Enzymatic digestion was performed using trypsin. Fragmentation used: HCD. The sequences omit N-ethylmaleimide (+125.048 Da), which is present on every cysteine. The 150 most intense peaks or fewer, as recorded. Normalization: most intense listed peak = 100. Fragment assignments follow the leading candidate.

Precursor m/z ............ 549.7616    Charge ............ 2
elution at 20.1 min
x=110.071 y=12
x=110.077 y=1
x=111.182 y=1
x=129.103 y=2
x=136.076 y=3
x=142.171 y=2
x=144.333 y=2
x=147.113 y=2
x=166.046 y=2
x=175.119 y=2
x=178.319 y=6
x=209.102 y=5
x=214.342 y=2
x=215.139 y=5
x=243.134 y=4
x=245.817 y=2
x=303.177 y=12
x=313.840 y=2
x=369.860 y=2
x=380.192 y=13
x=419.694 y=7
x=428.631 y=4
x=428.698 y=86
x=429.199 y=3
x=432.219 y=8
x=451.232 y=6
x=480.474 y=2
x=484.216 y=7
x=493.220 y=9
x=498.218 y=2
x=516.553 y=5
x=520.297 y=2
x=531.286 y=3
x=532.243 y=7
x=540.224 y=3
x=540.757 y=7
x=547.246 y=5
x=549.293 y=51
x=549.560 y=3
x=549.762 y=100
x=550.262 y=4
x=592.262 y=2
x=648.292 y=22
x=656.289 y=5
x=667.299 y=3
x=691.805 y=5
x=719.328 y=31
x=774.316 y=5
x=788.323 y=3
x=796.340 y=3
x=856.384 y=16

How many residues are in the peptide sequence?
Number of residues: 9.

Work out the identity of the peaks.
| m/z | ion |
|---|---|
| 549.762 | parent²⁺ |
| 428.698 | y7²⁺ |
| 719.328 | y6 |
| 648.292 | y5 |
| 856.384 | y7 |
| 380.192 | b3 |
| 303.177 | y2 |
| 110.071 | immonium H |
| 493.220 | y8²⁺ |
| 432.219 | y3 |
| 540.757 | parent-H2O²⁺ |
| 419.694 | y7-H2O²⁺ |
| 484.216 | y8-H2O²⁺ |
| 451.232 | b4 |
| 547.246 | y4 |
| 215.139 | a2 |
| 209.102 | internal-HA |
| 550.262 | parent²⁺ 13C |
| 243.134 | b2 |
| 429.199 | y7²⁺ 13C |
| 796.340 | b7 |
| 667.299 | b6 |
| 175.119 | y1 |

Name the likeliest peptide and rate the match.
LEHATDEQR - 0.99

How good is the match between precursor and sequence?
The mass error is -1.4 ppm, as the calculated m/z is 549.7624.

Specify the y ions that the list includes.
y1, y2, y3, y4, y5, y6, y7 and y8.

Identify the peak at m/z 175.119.
Ion y1 is the peak at m/z 175.119: the last residue (R), charge 1+.

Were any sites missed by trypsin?
No site was missed.